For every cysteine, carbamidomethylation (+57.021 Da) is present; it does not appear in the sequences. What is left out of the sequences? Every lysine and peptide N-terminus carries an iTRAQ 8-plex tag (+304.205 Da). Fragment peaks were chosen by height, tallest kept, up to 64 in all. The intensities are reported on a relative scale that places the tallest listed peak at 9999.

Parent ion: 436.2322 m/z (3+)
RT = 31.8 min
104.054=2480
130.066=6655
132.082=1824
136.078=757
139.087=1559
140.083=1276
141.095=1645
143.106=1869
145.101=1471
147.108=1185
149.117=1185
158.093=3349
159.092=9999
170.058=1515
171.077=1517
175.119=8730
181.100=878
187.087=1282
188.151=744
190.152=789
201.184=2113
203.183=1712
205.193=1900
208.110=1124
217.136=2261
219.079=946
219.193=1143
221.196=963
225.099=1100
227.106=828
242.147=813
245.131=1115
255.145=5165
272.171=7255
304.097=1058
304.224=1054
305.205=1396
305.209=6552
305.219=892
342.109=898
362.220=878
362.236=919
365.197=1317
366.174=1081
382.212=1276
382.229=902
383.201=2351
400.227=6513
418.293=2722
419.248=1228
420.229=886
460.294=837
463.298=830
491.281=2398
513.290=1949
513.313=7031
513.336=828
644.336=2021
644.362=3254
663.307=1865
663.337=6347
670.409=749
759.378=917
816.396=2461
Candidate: WGDMIQPR (0.99)
Elemental formula: C51[13C]7H91N16[15N]O15S; Theoretical neutral mass: 1305.6806 Da; Mass error: -4.5 ppm; Intensity explained: 55%; Cleavages seen: 7 of 7; Species: Felis catus; Measured neutral mass: 1305.675 Da
Peak assignments:
104.054=2480 <immonium M>
130.066=6655 <?>
132.082=1824 <?>
136.078=757 <?>
139.087=1559 <?>
140.083=1276 <?>
141.095=1645 <?>
143.106=1869 <?>
145.101=1471 <?>
147.108=1185 <?>
149.117=1185 <?>
158.093=3349 <y1-NH3>
159.092=9999 <immonium W>
170.058=1515 <?>
171.077=1517 <?>
175.119=8730 <y1>
181.100=878 <?>
187.087=1282 <?>
188.151=744 <?>
190.152=789 <?>
201.184=2113 <?>
203.183=1712 <?>
205.193=1900 <?>
208.110=1124 <?>
217.136=2261 <internal MI-CO>
219.079=946 <?>
219.193=1143 <?>
221.196=963 <?>
225.099=1100 <?>
227.106=828 <?>
242.147=813 <internal IQ>
245.131=1115 <internal MI>
255.145=5165 <y2-NH3>
272.171=7255 <y2>
304.097=1058 <internal GDM>
304.224=1054 <?>
305.205=1396 <?>
305.209=6552 <cleaved tag>
305.219=892 <?>
342.109=898 <?>
362.220=878 <?>
362.236=919 <?>
365.197=1317 <?>
366.174=1081 <?>
382.212=1276 <?>
382.229=902 <?>
383.201=2351 <y3-NH3>
400.227=6513 <y3>
418.293=2722 <?>
419.248=1228 <?>
420.229=886 <?>
460.294=837 <?>
463.298=830 <a1>
491.281=2398 <?>
513.290=1949 <?>
513.313=7031 <y4>
513.336=828 <?>
644.336=2021 <?>
644.362=3254 <y5>
663.307=1865 <?>
663.337=6347 <b3>
670.409=749 <?>
759.378=917 <y6>
816.396=2461 <y7>

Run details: Material from Felis catus was analysed. Sample details: time: 7 days post-infection. Digestion of the proteins employed trypsin. Instrument = TripleTOF 5600.